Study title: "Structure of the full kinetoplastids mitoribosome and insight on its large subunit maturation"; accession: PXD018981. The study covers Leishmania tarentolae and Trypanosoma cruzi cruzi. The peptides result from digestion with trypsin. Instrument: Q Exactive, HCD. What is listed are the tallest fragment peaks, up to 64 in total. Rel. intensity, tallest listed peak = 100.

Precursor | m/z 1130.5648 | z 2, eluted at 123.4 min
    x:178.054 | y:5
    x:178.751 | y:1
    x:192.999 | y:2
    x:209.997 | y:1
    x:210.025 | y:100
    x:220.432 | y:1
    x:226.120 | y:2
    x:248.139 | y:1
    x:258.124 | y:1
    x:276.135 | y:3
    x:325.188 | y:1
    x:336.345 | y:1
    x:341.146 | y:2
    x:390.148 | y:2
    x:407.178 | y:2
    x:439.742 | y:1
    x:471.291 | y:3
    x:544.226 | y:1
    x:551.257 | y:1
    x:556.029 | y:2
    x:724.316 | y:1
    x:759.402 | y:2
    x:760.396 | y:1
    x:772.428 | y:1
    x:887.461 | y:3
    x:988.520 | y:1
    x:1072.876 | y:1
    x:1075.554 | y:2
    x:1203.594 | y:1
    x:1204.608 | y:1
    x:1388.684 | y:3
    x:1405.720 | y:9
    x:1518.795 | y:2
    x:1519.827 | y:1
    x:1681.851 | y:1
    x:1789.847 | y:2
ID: QFMATYLPEFNRQYPQVK
ID confidence: high
Other contenders: none
Calculated mass: 2259.1147 Da; Matched intensity: 18%; Bonds covered: 6 of 17; Taxon: Leishmania tarentolae
Annotation:
    x:178.054 | y:5 | ann:unknown
    x:178.751 | y:1 | ann:unknown
    x:192.999 | y:2 | ann:unknown
    x:209.997 | y:1 | ann:unknown
    x:210.025 | y:100 | ann:unknown
    x:220.432 | y:1 | ann:unknown
    x:226.120 | y:2 | ann:unknown
    x:248.139 | y:1 | ann:a(2)
    x:258.124 | y:1 | ann:b(2)-H2O
    x:276.135 | y:3 | ann:b(2)
    x:325.188 | y:1 | ann:unknown
    x:336.345 | y:1 | ann:unknown
    x:341.146 | y:2 | ann:unknown
    x:390.148 | y:2 | ann:b(3)-NH3
    x:407.178 | y:2 | ann:b(3)
    x:439.742 | y:1 | ann:unknown
    x:471.291 | y:3 | ann:y(4)
    x:544.226 | y:1 | ann:unknown
    x:551.257 | y:1 | ann:unknown
    x:556.029 | y:2 | ann:unknown
    x:724.316 | y:1 | ann:b(6)-H2O
    x:759.402 | y:2 | ann:unknown
    x:760.396 | y:1 | ann:unknown
    x:772.428 | y:1 | ann:unknown
    x:887.461 | y:3 | ann:unknown
    x:988.520 | y:1 | ann:unknown
    x:1072.876 | y:1 | ann:unknown
    x:1075.554 | y:2 | ann:unknown
    x:1203.594 | y:1 | ann:unknown
    x:1204.608 | y:1 | ann:unknown
    x:1388.684 | y:3 | ann:y(11)-NH3
    x:1405.720 | y:9 | ann:y(11)
    x:1518.795 | y:2 | ann:y(12)
    x:1519.827 | y:1 | ann:unknown
    x:1681.851 | y:1 | ann:y(13)
    x:1789.847 | y:2 | ann:b(14)